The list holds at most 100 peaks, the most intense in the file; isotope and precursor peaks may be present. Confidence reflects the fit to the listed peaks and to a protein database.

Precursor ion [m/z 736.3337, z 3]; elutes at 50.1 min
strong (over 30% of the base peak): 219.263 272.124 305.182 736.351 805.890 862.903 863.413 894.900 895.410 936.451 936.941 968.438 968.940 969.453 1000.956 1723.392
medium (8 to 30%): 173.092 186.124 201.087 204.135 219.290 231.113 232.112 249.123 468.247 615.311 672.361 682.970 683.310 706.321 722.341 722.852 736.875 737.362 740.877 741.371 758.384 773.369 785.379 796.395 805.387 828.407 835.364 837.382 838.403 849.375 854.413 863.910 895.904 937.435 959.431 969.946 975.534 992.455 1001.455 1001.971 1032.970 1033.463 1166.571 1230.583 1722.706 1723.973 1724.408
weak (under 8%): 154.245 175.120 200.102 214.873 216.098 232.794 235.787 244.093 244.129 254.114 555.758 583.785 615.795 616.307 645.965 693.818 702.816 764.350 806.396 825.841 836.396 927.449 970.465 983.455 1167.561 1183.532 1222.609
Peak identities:
m/z 186.12: y2-H2O
m/z 204.14: y2
m/z 244.13: a3
m/z 254.11: b3-H2O
m/z 272.12: b3
m/z 305.18: y3
m/z 468.25: y4
m/z 583.79: y10-CH4SO++
m/z 615.31: y5
m/z 615.80: y10++
m/z 645.97: y16+++
m/z 722.34: y12++
m/z 764.35: y13-NH3++
m/z 785.38: y7-CH4SO
m/z 805.39: y14-CH4SO++
m/z 805.89: y14-CH4SO++ M+1
m/z 806.40: y14-CH4SO++ M+2
m/z 837.38: y14++
m/z 849.38: y7
m/z 862.90: y15-CH4SO++
m/z 863.41: y15-CH4SO++ M+1
m/z 863.91: y15-CH4SO++ M+2
m/z 894.90: y15++
m/z 959.43: b9-H2O
m/z 968.44: y16++
m/z 968.94: y16++ M+1
m/z 1000.96: y17-CH4SO++
m/z 1001.46: y17-CH4SO++ M+1
m/z 1032.97: y17++
m/z 1033.46: y17++ M+1
m/z 1230.58: y10
m/z 1722.71: b15-NH3
Match: AAEFDETGRPFHSM(+15.99)FYTGK
Reliability: very high, 99%
Modifications: oxidation on M14 | Precursor mass error: +0.1 ppm | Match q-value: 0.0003 | Protein match: Small ribosomal subunit protein uS9m (mRpS9, Q8SXF0) | Species: Drosophila melanogaster | Residues the ladder does not order: E6-T7, G8-R9, P10-H12, S13-M14, G18-K19

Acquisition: Sample source (organism): Drosophila melanogaster. Conditions of this sample: material: flight muscle. Peptides were produced with trypsin as the protease. The spectra come from Q Exactive HF, and fragmentation was by HCD.